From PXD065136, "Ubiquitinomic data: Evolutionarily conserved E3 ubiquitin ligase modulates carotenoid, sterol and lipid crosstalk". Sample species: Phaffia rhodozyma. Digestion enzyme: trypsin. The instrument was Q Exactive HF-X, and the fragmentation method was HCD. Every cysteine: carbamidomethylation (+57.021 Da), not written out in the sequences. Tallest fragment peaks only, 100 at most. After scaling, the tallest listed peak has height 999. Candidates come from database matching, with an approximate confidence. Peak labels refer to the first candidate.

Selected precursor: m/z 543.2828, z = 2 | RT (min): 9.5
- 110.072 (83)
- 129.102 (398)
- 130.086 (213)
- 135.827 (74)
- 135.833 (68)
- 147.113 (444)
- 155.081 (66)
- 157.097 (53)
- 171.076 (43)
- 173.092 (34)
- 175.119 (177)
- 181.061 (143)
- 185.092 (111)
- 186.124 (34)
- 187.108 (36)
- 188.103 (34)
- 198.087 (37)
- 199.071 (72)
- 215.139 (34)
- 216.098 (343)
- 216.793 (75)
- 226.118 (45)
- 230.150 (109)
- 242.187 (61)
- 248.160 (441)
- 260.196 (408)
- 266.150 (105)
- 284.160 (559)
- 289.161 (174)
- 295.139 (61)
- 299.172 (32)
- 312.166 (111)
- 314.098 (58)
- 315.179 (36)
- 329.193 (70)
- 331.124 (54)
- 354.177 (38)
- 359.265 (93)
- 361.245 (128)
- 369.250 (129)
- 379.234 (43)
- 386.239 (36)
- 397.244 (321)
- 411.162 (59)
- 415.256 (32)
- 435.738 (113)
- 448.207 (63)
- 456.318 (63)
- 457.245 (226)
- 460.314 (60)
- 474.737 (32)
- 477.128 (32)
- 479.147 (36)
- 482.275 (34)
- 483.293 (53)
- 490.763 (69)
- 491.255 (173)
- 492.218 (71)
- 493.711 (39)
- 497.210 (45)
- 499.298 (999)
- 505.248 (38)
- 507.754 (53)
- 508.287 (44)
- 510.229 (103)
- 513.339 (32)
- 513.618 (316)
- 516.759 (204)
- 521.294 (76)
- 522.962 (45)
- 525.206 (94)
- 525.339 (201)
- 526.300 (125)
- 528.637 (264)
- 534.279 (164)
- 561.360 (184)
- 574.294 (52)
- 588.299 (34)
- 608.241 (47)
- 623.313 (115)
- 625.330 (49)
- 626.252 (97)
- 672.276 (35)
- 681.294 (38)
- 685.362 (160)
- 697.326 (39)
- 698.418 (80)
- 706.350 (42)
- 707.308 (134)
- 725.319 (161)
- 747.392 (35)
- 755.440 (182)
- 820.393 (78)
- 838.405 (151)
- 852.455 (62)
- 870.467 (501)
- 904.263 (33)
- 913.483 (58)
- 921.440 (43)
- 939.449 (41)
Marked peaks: {"147.11": "y1", "248.16": "y2", "361.25": "y3", "460.31": "y4", "561.36": "y5", "698.42": "y6", "755.44": "y7", "870.47": "y8", "435.74": "y8 2+", "216.10": "b2", "331.12": "b3", "525.21": "b5", "626.25": "b6", "725.32": "b7", "838.41": "b8", "939.45": "b9", "129.10": "y1-H2O", "130.09": "y1-NH3", "230.15": "y2-H2O", "852.46": "y8-H2O", "490.76": "y9-H2O 2+", "491.26": "y9-NH3 2+", "198.09": "b2-H2O", "199.07": "b2-NH3", "314.10": "b3-NH3", "608.24": "b6-H2O", "707.31": "b7-H2O", "820.39": "b8-H2O", "921.44": "b9-H2O", "188.10": "a2", "497.21": "a5", "697.33": "a7", "534.28": "precursor-H2O 2+", "411.16": "DGHT internal", "415.26": "TVIT internal", "110.07": "immonium H"}
Putative peptide: SQDGHTVITK - 99%
Calculated mass: 1084.5513 Da
Error: -0.2 ppm
Intensity explained: 42%
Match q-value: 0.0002
Source protein: Acetyl CoA carboxylase (A0A0F7SL53)
Location: 31-40
Taxon: Phaffia rhodozyma
Stretches of unproven order: S1-Q2